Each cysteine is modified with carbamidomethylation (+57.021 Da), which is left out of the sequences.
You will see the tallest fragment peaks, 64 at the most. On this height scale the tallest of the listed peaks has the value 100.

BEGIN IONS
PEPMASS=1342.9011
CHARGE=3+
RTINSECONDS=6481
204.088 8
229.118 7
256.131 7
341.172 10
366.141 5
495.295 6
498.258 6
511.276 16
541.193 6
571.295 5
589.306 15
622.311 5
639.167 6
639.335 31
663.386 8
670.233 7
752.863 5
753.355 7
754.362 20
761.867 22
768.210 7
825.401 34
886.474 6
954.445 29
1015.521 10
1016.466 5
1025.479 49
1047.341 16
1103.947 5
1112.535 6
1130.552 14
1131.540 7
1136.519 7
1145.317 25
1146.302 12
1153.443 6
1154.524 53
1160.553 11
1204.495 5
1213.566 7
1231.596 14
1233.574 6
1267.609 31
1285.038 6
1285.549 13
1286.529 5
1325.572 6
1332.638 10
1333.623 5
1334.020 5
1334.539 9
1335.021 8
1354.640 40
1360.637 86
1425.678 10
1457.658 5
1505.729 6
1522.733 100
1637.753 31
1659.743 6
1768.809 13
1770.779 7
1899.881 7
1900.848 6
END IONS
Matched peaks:
ion	m/z
y2 +CR[+6.0201]	341.172
y4 +GL	511.276
y5 +Q	639.335
y6 +D	754.362
y7 +A	825.401
y8 +E	954.445
y9 +A	1025.479
y10 +E	1154.524
y11 +L	1267.609
y12 +S	1354.640
y13 +A	1425.678
y14 +P	1522.733
y14(2+)	761.867
y15 +D	1637.753
y16 +M	1768.809
y24(2+)	1334.020
b5	589.306
b8 +PSL	886.474
b9 +E	1015.521
b10 +D	1130.552
b11 +T	1231.596
b12 +E	1360.637
b15 +PSD	1659.743
y5-NH3	622.311
y10-H2O	1136.519
y14-H2O(2+)	752.863
y14-NH3(2+)	753.355
y24-H3PO4(2+)	1285.038
b5-H2O	571.295
b10-H2O	1112.535
a12	1332.638
int PAS	256.131
int PASLE	498.258
int PSDS[+79.9663]GD	639.167
y24-H3PO4(2+) isotope	1285.549
Proposed sequence: EAPER[+6.0201]PSLEDTEPSDS[+79.9663]GDEMMDPASLEAEADQGLCR[+6.0201]
ID confidence: 80%
Other contenders: EAPER[+6.0201]PSLEDTEPS[+79.9663]DSGDEMMDPASLEAEADQGLCR[+6.0201] 15%
The site of the modification is ambiguous.
Source protein: Non-structural maintenance of chromosomes element 4 homolog A (NSMCE4A, Q9NXX6)
Location: 48-83
Observed mass: 4025.681 Da

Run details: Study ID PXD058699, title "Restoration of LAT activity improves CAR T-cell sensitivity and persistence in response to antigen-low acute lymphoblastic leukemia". Derived from Homo sapiens. The sample: strain: Jurkat (CD22BBz CAR clone) co-incubated with NALM6; material: cells; time: 15 min co-incubation; extract: phosphopeptides (TiO2 and Fe-NTA enrichment); fraction: high pH fraction 11. Proteins were subjected to digestion with trypsin. For these measurements the instrument was Q Exactive HF-X and fragmentation was done by HCD.